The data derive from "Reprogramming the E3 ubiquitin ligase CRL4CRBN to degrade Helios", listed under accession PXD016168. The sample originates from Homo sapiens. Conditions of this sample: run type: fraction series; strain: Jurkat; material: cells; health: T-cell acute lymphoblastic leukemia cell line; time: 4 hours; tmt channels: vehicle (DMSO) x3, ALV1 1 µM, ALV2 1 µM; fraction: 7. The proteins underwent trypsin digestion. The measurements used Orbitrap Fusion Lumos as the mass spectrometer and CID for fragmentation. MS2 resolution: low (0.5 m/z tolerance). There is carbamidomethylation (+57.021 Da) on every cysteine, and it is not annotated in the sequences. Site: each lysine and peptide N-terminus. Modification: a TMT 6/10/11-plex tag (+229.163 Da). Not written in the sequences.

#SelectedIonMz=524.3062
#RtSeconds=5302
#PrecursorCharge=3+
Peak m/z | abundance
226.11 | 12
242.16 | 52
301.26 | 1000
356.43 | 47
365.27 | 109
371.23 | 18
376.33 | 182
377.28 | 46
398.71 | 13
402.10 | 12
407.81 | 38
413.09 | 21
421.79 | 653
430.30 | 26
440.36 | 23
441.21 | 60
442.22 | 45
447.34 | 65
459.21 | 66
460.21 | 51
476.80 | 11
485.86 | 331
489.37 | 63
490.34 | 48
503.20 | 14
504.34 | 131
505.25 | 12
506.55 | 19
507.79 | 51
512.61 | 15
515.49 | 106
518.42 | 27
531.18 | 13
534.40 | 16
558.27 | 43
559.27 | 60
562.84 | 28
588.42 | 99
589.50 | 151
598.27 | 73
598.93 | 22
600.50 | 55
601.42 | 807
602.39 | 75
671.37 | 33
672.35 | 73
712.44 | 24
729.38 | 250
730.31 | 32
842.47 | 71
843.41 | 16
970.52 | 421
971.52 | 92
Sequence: PLCELQPGAK
Est. probability: 99%
Mods: only the fixed ones
Formula: C64[13C]8H121N15[15N]2O19S
Mass error: +0.8 ppm
Backbone bonds with an ion: 6 of 9
Species: Homo sapiens
Observed mass: 1569.897 Da
Order taken from the database: P1-L2, C3-L5
Ion assignments: 301.26 y4 2+ | 601.42 y4 | 421.79 y6 2+ or b5 2+ | 970.52 b6 | 485.86 b6 2+ | 729.38 b4 or y5 | 376.33 y1 | 589.50 b9-H2O 2+ | 504.34 y3 | 365.27 y5 2+ | 602.39 y4 isotope | 598.27 b9 2+ | 447.34 y2 | 377.28 y1 isotope | 562.84 b8 2+ | 430.30 y2-NH3 | 440.36 b2 | 505.25 y3 isotope